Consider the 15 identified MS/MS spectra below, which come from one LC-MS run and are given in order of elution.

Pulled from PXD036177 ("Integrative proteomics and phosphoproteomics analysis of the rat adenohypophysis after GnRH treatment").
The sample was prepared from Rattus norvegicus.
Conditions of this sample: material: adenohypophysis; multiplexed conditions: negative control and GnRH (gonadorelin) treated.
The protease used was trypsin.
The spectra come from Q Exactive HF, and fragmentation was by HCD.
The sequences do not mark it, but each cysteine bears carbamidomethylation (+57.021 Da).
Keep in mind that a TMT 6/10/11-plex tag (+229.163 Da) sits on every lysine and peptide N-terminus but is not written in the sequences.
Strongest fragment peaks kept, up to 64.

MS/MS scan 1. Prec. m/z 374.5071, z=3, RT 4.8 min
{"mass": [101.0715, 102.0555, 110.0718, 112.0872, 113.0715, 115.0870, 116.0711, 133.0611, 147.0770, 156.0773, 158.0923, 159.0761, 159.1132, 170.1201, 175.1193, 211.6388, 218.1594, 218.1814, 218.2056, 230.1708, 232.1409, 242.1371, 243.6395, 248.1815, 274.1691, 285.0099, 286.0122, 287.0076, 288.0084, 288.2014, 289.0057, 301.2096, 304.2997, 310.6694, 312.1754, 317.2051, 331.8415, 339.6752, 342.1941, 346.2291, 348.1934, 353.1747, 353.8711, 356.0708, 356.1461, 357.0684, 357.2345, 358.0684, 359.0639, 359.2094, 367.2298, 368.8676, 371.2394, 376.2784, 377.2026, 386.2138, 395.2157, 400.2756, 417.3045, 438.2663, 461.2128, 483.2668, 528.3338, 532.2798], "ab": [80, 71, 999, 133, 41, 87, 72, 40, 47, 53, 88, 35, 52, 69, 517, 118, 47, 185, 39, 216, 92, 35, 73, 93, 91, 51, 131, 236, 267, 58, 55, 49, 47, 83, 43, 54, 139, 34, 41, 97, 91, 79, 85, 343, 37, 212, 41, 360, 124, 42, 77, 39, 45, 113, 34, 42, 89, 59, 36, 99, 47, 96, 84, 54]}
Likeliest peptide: M[Oxidation]HM[Oxidation]NDGR
Chance of being right: 90%
Molecular formula: C40[13C]4H73N14[15N]O15S2; Calculated monoisotopic mass: 1120.4957 Da; Intensity explained: 31%
Marked peaks: y1 = 175.1193; y2 = 232.1409; y4 = 461.2128; b1 = 377.2026; y1-NH3 = 158.0923; p-CH4SO+++ = 353.1747; H immonium = 110.0718; R-NH3 immonium = 112.0872; cleaved tag = 230.1708

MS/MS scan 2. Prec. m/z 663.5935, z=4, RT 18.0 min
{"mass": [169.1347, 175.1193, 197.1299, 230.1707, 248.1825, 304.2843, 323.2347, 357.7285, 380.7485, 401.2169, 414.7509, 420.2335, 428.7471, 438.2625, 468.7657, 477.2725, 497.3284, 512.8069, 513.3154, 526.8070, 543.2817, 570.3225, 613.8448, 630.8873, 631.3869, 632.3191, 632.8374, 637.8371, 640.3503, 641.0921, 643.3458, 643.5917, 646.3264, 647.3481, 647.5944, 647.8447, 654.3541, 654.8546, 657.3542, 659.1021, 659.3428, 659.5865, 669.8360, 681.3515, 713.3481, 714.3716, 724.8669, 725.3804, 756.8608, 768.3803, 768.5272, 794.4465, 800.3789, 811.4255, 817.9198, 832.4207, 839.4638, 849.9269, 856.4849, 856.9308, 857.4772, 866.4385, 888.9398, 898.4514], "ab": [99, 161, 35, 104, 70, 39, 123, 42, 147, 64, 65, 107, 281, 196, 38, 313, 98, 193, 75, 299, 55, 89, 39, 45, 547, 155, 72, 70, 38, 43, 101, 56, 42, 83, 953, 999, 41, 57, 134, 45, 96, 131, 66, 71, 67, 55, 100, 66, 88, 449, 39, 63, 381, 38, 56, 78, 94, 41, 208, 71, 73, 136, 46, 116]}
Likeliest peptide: RSPATNPVSSSGGM[Oxidation]SDDDKIR
Chance of being right: 99%
Molecular formula: C102[13C]8H185N31[15N]2O40S; Calculated monoisotopic mass: 2650.3386 Da; Intensity explained: 65%
Marked peaks: y1 = 175.1193; y3++ = 323.2347; y4++ = 380.7485; y5++ = 438.2625; y10++ = 669.8360; y11++ = 713.3481; y12++ = 756.8608; y13++ = 800.3789; b6 = 856.4849; b6++ = 428.7471; b7++ = 477.2725; b8++ = 526.8070; b9++ = 570.3225; b10++ = 613.8448; b11++ = 657.3542; b13++ = 714.3716; y9-H2O++ = 632.3191; y11-CH4SO++ = 681.3515; y12-CH4SO++ = 724.8669; y13-CH4SO++ = 768.3803; b6-NH3 = 839.4638; b6-NH3++ = 420.2335; p-CH4SO++++ = 647.5944; p-NH3++++ = 659.3428; cleaved tag = 230.1707; p-CH4SO++++ iso1 = 647.8447

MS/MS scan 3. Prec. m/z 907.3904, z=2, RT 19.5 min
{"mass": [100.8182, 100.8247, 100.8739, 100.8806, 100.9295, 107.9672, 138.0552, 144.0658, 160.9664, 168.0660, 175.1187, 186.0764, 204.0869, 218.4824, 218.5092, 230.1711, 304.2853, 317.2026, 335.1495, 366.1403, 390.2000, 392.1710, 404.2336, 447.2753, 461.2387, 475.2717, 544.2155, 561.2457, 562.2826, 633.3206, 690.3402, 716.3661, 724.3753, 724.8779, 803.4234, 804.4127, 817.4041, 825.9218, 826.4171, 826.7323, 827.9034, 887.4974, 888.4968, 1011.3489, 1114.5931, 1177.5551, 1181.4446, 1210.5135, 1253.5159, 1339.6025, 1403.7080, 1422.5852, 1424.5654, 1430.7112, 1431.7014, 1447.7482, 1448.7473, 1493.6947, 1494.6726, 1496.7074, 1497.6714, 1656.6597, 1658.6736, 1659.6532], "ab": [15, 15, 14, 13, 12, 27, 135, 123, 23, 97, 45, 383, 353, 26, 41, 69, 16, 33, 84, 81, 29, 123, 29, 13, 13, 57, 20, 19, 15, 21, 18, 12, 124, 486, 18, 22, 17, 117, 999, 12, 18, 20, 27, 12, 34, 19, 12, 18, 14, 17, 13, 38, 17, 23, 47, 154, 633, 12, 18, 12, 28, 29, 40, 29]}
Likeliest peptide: CATAGICCSPDGCR
Chance of being right: 90%
Molecular formula: C66[13C]4H117N22[15N]O25S4; Calculated monoisotopic mass: 1812.7578 Da; Intensity explained: 11%
Marked peaks: y1 = 175.1187; y2 = 335.1495; y3 = 392.1710; y8 = 1011.3489; y10 = 1181.4446; y13 = 1424.5654; b1 = 390.2000; b2 = 461.2387; b3 = 562.2826; b4 = 633.3206; b5 = 690.3402; b6 = 803.4234; b9 = 1210.5135; b11 = 1422.5852; cleaved tag = 230.1711

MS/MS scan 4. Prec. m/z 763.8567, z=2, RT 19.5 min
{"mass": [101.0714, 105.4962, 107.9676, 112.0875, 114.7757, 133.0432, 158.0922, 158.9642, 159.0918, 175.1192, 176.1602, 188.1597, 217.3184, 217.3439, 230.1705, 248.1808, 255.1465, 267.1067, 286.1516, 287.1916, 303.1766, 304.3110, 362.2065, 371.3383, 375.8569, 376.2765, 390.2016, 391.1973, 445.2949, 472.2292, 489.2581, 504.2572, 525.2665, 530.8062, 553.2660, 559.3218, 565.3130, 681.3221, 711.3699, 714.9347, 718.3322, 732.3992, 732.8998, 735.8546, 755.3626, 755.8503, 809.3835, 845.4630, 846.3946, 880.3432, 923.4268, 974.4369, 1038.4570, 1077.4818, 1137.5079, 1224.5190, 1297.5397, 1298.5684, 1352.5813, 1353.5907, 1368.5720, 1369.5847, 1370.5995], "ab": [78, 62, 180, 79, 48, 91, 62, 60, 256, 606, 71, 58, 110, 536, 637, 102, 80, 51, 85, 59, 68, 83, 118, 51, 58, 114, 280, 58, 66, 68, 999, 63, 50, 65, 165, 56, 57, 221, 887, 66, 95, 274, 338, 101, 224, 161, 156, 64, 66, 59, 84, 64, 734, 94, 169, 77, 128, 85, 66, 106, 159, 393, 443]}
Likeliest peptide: CYQQNDWQR
Chance of being right: 99%
Molecular formula: C62[13C]4H96N19[15N]O20S; Calculated monoisotopic mass: 1525.6935 Da; Intensity explained: 50%
Marked peaks: y1 = 175.1192; y2 = 303.1766; y3 = 489.2581; y5 = 718.3322; y6 = 846.3946; y7 = 974.4369; y8 = 1137.5079; b1 = 390.2016; b2 = 553.2660; b3 = 681.3221; b4 = 809.3835; b5 = 923.4268; b6 = 1038.4570; b7 = 1224.5190; b8 = 1352.5813; y1-NH3 = 158.0922; y2-NH3 = 286.1516; y3-NH3 = 472.2292; a1 = 362.2065; a2 = 525.2665; Q immonium = 101.0714; R-NH3 immonium = 112.0875; C(cam) immonium = 133.0432; W immonium = 159.0918; cleaved tag = 230.1705; b8 iso1 = 1353.5907

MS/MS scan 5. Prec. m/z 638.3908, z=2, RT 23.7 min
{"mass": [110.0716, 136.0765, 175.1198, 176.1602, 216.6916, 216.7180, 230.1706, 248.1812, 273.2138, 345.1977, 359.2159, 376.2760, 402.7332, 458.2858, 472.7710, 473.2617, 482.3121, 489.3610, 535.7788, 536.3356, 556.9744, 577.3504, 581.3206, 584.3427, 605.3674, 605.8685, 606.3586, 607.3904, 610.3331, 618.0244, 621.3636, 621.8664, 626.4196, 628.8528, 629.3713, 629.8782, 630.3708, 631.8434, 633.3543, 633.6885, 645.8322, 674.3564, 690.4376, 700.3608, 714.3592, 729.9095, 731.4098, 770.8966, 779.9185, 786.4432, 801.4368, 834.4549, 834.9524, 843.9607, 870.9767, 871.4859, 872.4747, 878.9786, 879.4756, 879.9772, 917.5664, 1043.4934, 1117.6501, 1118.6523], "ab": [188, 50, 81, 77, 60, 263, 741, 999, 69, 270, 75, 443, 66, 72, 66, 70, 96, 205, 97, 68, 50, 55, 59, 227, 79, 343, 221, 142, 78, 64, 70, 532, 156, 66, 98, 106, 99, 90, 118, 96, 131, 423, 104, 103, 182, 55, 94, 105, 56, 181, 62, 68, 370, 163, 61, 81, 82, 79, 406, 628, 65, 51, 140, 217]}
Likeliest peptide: ENISQVK
Chance of being right: 90%
Molecular formula: C50[13C]8H100N12[15N]2O17; Calculated monoisotopic mass: 1274.7600 Da; Intensity explained: 16%
Marked peaks: y1 = 376.2760; y4 = 690.4376; y6 = 917.5664; b1 = 359.2159; b2 = 473.2617; b5 = 801.4368; p-NH3++ = 629.8782; cleaved tag = 230.1706

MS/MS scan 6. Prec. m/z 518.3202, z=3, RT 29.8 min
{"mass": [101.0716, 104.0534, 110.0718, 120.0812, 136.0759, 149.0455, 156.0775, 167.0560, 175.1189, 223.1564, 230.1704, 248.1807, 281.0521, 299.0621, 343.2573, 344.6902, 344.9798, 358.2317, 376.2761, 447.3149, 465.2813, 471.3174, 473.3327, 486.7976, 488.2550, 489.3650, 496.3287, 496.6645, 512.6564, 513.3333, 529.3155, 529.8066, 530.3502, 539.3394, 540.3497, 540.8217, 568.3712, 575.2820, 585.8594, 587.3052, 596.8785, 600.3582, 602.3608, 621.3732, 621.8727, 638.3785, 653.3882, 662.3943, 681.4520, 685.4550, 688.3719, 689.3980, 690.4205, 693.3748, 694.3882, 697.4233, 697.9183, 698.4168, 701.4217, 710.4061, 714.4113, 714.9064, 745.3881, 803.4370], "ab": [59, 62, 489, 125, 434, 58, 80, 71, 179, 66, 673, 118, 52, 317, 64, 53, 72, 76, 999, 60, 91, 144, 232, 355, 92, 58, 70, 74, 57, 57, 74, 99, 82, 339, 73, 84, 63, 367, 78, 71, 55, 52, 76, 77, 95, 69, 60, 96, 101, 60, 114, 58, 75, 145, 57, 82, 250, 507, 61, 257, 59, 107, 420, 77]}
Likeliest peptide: AGILPPDVGAGK
Chance of being right: 85%
Molecular formula: C65[13C]8H123N15[15N]2O19; Calculated monoisotopic mass: 1551.9390 Da; Intensity explained: 21%
Marked peaks: y1 = 376.2761; b2 = 358.2317; b3 = 471.3174; b5 = 681.4520; cleaved tag = 230.1704

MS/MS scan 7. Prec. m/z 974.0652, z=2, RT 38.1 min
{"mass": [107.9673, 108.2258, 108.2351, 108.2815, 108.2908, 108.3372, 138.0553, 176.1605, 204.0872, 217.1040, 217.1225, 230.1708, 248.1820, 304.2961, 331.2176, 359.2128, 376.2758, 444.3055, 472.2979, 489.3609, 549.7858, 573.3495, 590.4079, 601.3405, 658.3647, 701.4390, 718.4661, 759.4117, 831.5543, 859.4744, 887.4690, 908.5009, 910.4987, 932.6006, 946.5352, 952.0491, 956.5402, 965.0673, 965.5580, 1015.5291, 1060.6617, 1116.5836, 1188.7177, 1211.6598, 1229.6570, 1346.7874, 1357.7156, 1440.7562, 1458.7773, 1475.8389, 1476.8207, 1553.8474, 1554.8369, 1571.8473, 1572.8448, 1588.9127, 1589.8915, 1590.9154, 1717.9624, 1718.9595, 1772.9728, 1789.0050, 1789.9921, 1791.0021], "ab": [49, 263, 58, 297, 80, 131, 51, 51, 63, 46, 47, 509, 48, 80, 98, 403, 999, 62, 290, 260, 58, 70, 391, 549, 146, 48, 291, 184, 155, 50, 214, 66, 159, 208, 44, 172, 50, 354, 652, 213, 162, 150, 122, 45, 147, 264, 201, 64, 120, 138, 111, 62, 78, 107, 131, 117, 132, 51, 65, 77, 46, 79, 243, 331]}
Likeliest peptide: ELEGTQQTLQTIK
Chance of being right: 99%
Molecular formula: C79[13C]8H149N19[15N]2O28; Calculated monoisotopic mass: 1946.1090 Da; Intensity explained: 73%
Marked peaks: y1 = 376.2758; y2 = 489.3609; y3 = 590.4079; y4 = 718.4661; y5 = 831.5543; y6 = 932.6006; y7 = 1060.6617; y8 = 1188.7177; y10 = 1346.7874; y11 = 1475.8389; y12 = 1588.9127; b1 = 359.2128; b2 = 472.2979; b3 = 601.3405; b4 = 658.3647; b5 = 759.4117; b6 = 887.4690; b7 = 1015.5291; b8 = 1116.5836; b9 = 1229.6570; b10 = 1357.7156; b11 = 1458.7773; b12 = 1571.8473; y4-NH3 = 701.4390; b9-H2O = 1211.6598; b11-H2O = 1440.7562; b12-H2O = 1553.8474; b12-NH3 = 1554.8369; a1 = 331.2176; a2 = 444.3055; a3 = 573.3495; a6 = 859.4744; p-H2O++ = 965.0673; p-NH3++ = 965.5580; cleaved tag = 230.1708; b12 iso1 = 1572.8448

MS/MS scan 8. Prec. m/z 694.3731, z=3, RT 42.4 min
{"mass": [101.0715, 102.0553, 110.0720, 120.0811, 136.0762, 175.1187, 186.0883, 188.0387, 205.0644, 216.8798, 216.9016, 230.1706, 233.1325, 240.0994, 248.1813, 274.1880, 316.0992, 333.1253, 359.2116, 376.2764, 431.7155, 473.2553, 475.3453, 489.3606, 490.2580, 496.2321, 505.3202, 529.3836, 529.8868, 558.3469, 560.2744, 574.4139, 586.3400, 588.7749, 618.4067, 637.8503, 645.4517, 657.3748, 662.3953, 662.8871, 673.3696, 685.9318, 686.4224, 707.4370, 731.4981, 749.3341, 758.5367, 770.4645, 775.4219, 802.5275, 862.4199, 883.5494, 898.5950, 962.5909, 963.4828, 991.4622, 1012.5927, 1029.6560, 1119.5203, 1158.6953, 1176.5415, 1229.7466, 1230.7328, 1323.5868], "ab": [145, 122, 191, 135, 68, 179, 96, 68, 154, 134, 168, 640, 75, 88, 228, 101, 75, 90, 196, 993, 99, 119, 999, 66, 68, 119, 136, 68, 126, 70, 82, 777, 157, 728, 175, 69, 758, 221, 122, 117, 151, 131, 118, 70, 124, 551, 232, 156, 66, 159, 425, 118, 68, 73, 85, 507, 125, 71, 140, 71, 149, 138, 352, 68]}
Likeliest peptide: EMSGDLEQGM[Oxidation]LAVVK
Chance of being right: 99%
Molecular formula: C83[13C]8H155N19[15N]2O29S2; Calculated monoisotopic mass: 2080.0950 Da; Intensity explained: 55%
Marked peaks: y1 = 376.2764; y2 = 475.3453; y3 = 574.4139; y4 = 645.4517; y5 = 758.5367; y7 = 962.5909; b1 = 359.2116; b2 = 490.2580; b5 = 749.3341; b6 = 862.4199; b7 = 991.4622; b8 = 1119.5203; b9 = 1176.5415; b10 = 1323.5868; y7-CH4SO = 898.5950; int. QG = 186.0883; int. GM[Oxidation] = 205.0644; int. QGM[Oxidation] = 333.1253; Q immonium = 101.0715; E immonium = 102.0553; cleaved tag = 230.1706
Probably mixed in: ENLAILEK/2 at m/z 694.43, with b2 = 473.2553; y2 = 505.3202; b3 = 586.3400; y3 = 618.4067; b4 = 657.3748; b5 = 770.4645; y5 = 802.5275; b6 = 883.5494; b7 = 1012.5927; y7 = 1029.6560

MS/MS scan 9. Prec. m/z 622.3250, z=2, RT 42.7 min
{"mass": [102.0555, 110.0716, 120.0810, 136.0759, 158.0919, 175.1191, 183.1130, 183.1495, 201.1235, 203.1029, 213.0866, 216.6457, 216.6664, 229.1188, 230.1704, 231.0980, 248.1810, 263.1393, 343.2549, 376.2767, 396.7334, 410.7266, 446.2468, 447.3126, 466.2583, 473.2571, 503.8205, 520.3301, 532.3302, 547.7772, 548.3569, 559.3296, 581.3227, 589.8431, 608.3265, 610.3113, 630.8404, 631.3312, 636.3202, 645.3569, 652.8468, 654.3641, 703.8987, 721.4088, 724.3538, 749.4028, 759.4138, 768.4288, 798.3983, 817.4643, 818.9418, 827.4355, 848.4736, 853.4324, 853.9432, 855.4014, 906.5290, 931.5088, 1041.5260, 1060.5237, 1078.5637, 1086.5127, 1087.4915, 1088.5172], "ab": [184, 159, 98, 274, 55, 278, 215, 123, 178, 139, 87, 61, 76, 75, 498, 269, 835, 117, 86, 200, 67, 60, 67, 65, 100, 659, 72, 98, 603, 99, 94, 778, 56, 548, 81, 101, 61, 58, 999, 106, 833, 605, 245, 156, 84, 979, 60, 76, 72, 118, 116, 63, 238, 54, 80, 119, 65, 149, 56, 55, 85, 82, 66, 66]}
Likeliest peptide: TDMFMITR
Chance of being right: 90%
Molecular formula: C51[13C]4H91N12[15N]O15S2; Calculated monoisotopic mass: 1242.6304 Da; Intensity explained: 10%
Marked peaks: y1 = 175.1191; y6 = 798.3983; b2 = 446.2468; b4 = 724.3538; b5 = 855.4014; y1-NH3 = 158.0919; F immonium = 120.0810; cleaved tag = 230.1704

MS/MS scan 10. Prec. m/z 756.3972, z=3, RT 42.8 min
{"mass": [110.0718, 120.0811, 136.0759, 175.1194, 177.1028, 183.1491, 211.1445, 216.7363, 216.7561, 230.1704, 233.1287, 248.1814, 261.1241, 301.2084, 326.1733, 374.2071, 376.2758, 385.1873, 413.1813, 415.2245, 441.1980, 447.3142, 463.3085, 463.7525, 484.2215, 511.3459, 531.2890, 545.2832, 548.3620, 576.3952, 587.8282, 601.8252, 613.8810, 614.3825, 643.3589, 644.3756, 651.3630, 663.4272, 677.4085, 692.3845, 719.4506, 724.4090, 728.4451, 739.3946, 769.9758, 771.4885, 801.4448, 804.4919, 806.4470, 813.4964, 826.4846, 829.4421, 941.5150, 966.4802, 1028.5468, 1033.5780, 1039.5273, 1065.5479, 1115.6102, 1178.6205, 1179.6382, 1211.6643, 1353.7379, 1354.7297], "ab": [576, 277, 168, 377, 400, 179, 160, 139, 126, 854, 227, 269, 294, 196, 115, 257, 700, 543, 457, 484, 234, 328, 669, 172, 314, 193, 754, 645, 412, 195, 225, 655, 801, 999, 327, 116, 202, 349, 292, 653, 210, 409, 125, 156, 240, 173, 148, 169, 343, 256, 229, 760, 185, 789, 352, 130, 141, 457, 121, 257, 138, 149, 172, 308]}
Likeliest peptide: FLSDHPYLVCEETAK
Chance of being right: 99%
Molecular formula: C97[13C]8H161N21[15N]2O30S; Calculated monoisotopic mass: 2266.1710 Da; Intensity explained: 42%
Marked peaks: y1 = 376.2758; y2 = 447.3142; y3 = 548.3620; y4 = 677.4085; y5 = 806.4470; y6 = 966.4802; y7 = 1065.5479; b4 = 692.3845; b5 = 829.4421; b5++ = 415.2245; b6++ = 463.7525; b7++ = 545.2832; b8++ = 601.8252; b9++ = 651.3630; a5 = 801.4448; int. PYL = 374.2071; H immonium = 110.0718; F immonium = 120.0811; Y immonium = 136.0759; cleaved tag = 230.1704

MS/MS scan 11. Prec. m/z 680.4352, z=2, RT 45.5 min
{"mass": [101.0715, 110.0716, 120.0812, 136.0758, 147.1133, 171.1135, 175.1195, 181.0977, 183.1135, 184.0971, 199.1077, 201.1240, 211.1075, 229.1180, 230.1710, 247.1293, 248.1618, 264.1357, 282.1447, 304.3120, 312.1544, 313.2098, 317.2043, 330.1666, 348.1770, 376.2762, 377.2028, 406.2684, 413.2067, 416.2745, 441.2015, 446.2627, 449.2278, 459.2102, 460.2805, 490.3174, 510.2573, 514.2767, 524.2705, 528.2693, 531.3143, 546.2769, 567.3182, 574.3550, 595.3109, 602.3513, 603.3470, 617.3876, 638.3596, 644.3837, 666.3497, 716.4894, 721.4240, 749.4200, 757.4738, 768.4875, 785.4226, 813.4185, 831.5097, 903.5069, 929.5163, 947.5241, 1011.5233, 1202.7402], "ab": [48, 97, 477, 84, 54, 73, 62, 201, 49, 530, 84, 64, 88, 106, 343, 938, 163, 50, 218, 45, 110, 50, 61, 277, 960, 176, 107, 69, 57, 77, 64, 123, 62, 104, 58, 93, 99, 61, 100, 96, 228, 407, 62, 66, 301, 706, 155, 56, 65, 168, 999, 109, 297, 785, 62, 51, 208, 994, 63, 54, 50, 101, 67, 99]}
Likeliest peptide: SVIDIINK
Chance of being right: 90%
Molecular formula: C56[13C]8H112N12[15N]2O17; Calculated monoisotopic mass: 1358.8539 Da; Intensity explained: 9%
Marked peaks: y1 = 376.2762; y2 = 490.3174; y4 = 716.4894; y5 = 831.5097; b1 = 317.2043; b2 = 416.2745; b4 = 644.3837; b5 = 757.4738; cleaved tag = 230.1710

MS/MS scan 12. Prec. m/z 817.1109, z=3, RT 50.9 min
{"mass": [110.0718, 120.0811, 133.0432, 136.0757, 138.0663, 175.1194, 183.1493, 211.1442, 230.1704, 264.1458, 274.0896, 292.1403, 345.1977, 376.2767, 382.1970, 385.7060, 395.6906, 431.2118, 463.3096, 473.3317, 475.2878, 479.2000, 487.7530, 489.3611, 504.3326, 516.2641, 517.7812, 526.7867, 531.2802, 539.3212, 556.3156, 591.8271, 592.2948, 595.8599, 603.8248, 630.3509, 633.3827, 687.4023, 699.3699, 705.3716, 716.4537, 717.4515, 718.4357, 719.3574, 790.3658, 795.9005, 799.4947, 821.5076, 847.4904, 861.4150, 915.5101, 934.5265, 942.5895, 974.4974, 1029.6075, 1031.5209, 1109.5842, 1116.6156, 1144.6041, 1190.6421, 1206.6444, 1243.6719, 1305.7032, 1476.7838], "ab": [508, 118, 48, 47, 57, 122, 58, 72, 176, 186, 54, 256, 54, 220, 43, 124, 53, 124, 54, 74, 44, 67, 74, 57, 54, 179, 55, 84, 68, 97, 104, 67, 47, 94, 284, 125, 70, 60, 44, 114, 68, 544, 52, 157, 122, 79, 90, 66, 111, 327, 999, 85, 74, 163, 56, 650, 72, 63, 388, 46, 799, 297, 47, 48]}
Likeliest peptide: DWVCALGLVPGHPILLSGCR
Chance of being right: 99%
Molecular formula: C107[13C]4H178N29[15N]O28S2; Calculated monoisotopic mass: 2448.2973 Da; Intensity explained: 61%
Marked peaks: y1 = 175.1194; y4 = 479.2000; y6 = 705.3716; y8 = 915.5101; y9++ = 526.7867; y10 = 1109.5842; y11 = 1206.6444; y11++ = 603.8248; y12 = 1305.7032; b1 = 345.1977; b2 = 531.2802; b3 = 630.3509; b5 = 861.4150; b6 = 974.4974; b7 = 1031.5209; b8 = 1144.6041; b9 = 1243.6719; y9-H2O++ = 517.7812; a8 = 1116.6156; int. PI-CO = 183.1493; int. PI = 211.1442; int. PGH = 292.1403; H immonium = 110.0718; C(cam) immonium = 133.0432; cleaved tag = 230.1704

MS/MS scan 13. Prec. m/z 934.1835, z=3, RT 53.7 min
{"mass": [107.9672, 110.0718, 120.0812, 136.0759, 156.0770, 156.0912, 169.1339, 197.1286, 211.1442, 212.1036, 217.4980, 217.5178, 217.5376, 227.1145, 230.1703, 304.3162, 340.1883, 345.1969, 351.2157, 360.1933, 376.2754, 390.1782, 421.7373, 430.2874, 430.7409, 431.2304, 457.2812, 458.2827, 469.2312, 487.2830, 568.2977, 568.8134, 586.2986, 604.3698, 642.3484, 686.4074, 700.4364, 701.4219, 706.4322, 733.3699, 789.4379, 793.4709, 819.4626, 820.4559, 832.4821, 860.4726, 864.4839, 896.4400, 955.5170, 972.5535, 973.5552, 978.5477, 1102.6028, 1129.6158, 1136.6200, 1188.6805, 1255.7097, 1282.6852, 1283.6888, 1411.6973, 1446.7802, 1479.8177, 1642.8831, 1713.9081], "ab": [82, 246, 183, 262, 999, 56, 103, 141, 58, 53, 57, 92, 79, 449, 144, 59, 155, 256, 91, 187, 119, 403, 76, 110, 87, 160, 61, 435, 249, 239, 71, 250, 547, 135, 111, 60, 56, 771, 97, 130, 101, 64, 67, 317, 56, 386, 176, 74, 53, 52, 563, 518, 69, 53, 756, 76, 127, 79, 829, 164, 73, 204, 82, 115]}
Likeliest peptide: TYLVSGQPLEEIITYYPPMK
Chance of being right: 90%
Molecular formula: C126[13C]8H208N24[15N]2O36S; Calculated monoisotopic mass: 2799.5174 Da; Intensity explained: 20%
Marked peaks: y1 = 376.2754; y3 = 604.3698; y4 = 701.4219; y4++ = 351.2157; y5 = 864.4839; b4 = 706.4322; b5 = 793.4709; b7 = 978.5477; b9 = 1188.6805; b11 = 1446.7802; b6-H2O = 832.4821; Y immonium = 136.0759; cleaved tag = 230.1703

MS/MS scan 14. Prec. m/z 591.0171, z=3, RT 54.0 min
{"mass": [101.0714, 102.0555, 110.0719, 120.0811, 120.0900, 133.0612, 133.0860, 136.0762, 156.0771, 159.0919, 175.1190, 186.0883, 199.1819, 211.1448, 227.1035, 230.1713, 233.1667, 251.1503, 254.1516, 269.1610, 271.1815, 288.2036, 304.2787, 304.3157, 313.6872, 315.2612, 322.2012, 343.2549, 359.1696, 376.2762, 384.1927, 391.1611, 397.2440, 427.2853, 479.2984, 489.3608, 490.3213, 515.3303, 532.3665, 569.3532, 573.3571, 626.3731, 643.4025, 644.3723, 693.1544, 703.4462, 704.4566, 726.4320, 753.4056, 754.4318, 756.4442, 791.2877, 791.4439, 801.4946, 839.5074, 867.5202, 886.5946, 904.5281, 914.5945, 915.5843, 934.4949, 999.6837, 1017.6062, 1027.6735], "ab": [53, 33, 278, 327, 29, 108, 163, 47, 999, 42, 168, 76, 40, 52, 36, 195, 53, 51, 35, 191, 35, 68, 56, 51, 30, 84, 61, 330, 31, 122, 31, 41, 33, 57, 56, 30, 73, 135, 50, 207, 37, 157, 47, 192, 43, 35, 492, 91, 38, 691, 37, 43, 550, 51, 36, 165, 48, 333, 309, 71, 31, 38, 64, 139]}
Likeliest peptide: IPEGQILFENLLR
Chance of being right: 99%
Molecular formula: C79[13C]4H136N19[15N]O22; Calculated monoisotopic mass: 1770.0243 Da; Intensity explained: 49%
Marked peaks: y1 = 175.1190; y2 = 288.2036; y4 = 515.3303; y5 = 644.3723; y6 = 791.4439; y7 = 904.5281; y8 = 1017.6062; b1 = 343.2549; b3 = 569.3532; b4 = 626.3731; b5 = 754.4318; b6 = 867.5202; y5-H2O++ = 313.6872; a1 = 315.2612; a5 = 726.4320; int. GQ = 186.0883; int. PE = 227.1035; int. FEN = 391.1611; Q immonium = 101.0714; E immonium = 102.0555; F immonium = 120.0811; cleaved tag = 230.1713

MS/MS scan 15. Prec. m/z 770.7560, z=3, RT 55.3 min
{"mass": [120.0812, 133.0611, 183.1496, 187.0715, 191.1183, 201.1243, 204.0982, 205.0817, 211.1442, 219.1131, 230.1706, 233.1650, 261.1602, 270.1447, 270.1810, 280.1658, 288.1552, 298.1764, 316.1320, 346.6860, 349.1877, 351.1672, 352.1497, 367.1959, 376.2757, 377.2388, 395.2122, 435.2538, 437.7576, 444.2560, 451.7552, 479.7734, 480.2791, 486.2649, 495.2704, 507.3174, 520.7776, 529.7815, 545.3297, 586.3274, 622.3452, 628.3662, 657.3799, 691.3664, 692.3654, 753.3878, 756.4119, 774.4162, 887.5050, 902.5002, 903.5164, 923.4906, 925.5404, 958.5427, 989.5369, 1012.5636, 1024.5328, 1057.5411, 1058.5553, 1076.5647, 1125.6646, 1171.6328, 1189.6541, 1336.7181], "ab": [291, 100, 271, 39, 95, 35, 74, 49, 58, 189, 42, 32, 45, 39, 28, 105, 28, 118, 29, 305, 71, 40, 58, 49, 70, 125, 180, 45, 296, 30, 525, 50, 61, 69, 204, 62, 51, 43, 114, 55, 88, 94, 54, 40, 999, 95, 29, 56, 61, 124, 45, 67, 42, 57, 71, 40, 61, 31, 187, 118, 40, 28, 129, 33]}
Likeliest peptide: SQVETLASQLTGLMDMK
Chance of being right: 90%
Molecular formula: C93[13C]8H174N22[15N]2O32S2; Calculated monoisotopic mass: 2309.2376 Da; Intensity explained: 10%
Marked peaks: y1 = 376.2757; y2 = 507.3174; y3 = 622.3452; y4 = 753.3878; y6 = 923.4906; y7 = 1024.5328; b5 = 774.4162; b6 = 887.5050; b7 = 958.5427; b5-H2O = 756.4119; cleaved tag = 230.1706